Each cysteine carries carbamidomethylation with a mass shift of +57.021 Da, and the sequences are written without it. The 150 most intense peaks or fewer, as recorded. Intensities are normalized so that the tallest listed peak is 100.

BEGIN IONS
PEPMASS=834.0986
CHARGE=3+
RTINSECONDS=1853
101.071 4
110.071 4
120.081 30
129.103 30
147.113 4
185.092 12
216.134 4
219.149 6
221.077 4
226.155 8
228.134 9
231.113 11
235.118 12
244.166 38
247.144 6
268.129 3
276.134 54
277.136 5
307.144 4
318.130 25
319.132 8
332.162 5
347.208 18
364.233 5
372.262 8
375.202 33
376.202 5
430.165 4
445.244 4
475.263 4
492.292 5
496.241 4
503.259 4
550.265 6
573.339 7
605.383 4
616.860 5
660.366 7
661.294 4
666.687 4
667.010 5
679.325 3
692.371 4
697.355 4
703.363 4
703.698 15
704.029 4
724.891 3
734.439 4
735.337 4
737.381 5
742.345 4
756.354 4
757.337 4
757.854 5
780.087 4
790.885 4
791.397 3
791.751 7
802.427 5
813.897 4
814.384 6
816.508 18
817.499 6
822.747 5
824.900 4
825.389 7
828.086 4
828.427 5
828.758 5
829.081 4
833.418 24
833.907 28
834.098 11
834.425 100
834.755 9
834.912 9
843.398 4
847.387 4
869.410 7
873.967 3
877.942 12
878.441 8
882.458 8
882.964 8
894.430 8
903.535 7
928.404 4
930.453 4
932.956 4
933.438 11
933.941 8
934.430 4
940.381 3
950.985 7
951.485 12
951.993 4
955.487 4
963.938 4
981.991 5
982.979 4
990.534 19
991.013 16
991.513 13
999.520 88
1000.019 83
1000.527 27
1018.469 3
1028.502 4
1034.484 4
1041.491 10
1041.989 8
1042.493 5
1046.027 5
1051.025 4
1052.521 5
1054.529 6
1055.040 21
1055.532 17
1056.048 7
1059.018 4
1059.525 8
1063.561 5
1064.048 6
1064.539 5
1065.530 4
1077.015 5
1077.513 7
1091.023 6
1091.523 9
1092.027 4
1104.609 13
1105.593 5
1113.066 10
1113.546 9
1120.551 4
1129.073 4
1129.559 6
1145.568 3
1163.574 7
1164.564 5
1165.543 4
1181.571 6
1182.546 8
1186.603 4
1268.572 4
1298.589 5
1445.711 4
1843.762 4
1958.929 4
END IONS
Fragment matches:
147.113 y1
244.166 y2
372.262 y3
816.508 y7
903.535 y8
1104.609 y10
616.860 y11++
660.366 y12++
724.891 y13++
882.458 y16++
950.985 y17++
999.520 y18++
1063.561 y19++
1113.066 y20++
1186.603 y21++
276.134 b3
375.202 b4
503.259 b5
737.381 b7
1052.521 b10
1181.571 b11
1268.572 b12
1129.073 b21++
129.103 y1-H2O
226.155 y2-H2O
873.967 y16-NH3++
990.534 y18-H2O++
991.013 y18-NH3++
1054.529 y19-H2O++
1055.040 y19-NH3++
790.885 b15-NH3++
1120.551 b21-NH3++
101.071 a2
347.208 a4
475.263 a5
828.086 p-H2O+++
834.098 p+++
185.092 internal SP
216.134 internal SK
219.149 internal FV-CO
228.134 internal VQ
235.118 internal PH
247.144 internal FV
332.162 internal PSF
445.244 internal PSFL
550.265 internal PHSLD
573.339 internal PSFLK
110.071 imm. H
120.081 imm. F
277.136 b3 iso1
376.202 b4 iso1
828.427 p-H2O+++ iso1
828.758 p-H2O+++ iso2
882.964 y16++ iso1
951.485 y17++ iso1
951.993 y17++ iso2
991.513 y18-NH3++ iso1
1000.019 y18++ iso1
1000.527 y18++ iso2
Candidates, best first:
  GAFVQPHSLDESKNSSPSFLKPK, very strong
Modifications: none; Elemental formula: C112H174N30O35; Monoisotopic mass: 2499.2758 Da; Precursor mass error: -0.7 ppm; Explained intensity: 54%; Cleavages seen: 15 of 22; Precursor neutral mass: 2499.274 Da

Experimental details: The sample: run type: standard. Peptide fragmentation: HCD. Origin: chemical peptide synthesis.